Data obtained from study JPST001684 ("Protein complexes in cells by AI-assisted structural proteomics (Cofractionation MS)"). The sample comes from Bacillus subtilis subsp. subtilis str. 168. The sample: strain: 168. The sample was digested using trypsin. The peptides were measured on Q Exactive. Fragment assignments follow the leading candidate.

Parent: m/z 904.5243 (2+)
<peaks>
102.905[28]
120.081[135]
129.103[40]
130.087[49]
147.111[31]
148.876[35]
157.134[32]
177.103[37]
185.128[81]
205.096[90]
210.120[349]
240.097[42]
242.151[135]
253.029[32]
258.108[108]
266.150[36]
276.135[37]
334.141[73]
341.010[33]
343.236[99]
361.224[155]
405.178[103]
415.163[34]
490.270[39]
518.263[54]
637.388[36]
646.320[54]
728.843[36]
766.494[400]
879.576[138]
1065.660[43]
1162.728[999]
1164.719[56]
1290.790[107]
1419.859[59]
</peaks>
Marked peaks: immonium F (120.081), y1-H2O (129.103), y1-NH3 (130.087), y1 (147.111), a2 (157.134), internal-GF-CO (177.103), b2 (185.128), internal-GF (205.096), internal-EQ-H2O (240.097), b3 (242.151), internal-EQ (258.108), internal-AGF (276.135), internal-GFE (334.141), y3 (343.236), internal-FEQ (405.178), b5 (518.263), y12-NH3^2 (637.388), b6 (646.320), y7 (766.494), y8 (879.576), y10 (1065.660), y11 (1162.728), y12 (1290.790), y13 (1419.859)
Possible identities:
1. LAGFEQPSVLPGRLPVK | 99%
Modifications: none
Mass error: -0.9 ppm
Share of listed intensity explained: 78%
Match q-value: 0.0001
Precursor neutral mass: 1807.034 Da